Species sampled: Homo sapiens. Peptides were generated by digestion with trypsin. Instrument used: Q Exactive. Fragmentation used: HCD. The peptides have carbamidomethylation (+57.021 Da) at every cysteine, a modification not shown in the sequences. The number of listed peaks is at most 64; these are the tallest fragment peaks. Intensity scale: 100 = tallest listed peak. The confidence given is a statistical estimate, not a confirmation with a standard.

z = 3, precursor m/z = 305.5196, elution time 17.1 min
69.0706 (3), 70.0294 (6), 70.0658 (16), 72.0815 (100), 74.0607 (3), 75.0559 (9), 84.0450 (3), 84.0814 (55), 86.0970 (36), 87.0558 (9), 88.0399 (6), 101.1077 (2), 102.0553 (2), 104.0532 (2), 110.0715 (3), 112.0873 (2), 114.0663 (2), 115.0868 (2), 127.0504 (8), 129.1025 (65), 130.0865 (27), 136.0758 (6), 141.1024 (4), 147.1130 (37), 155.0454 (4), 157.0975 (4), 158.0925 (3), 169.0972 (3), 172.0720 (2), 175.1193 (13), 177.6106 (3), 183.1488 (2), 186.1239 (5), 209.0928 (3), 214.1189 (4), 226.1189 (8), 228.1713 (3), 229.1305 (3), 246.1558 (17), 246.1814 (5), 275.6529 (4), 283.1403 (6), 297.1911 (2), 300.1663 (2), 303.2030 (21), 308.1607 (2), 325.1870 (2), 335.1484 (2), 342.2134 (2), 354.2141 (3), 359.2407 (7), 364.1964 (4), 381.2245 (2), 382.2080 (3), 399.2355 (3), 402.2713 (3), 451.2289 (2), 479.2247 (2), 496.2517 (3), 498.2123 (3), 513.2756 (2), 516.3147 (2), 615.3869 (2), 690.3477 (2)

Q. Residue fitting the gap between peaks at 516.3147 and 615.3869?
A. That is a gap of 99.0722, so it matches valine (V) (residue mass 99.0684).

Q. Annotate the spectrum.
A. y1 = 147.1130 | y1 2+ = 74.0607 | y2 = 246.1814 | y3 = 303.2030 | y4 = 402.2713 | y5 = 516.3147 | y6 = 615.3869 | b2 = 172.0720 | b3 = 300.1663 | b4 = 399.2355 | b5 = 513.2756 | y1-H2O = 129.1025 | y1-NH3 = 130.0865 | y2-H2O = 228.1713 | b2-NH3 = 155.0454 | b3-NH3 = 283.1403 | b4-H2O = 381.2245 | b4-NH3 = 382.2080 | b5-NH3 = 496.2517 | internal-NKV = 342.2134 | immonium V = 72.0815 | immonium K-NH3 = 84.0814 | immonium N = 87.0558 | immonium K = 101.1077

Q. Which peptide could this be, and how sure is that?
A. GNKVNVGVK
Confidence: very high

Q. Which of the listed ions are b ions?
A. b2, b3, b4 and b5.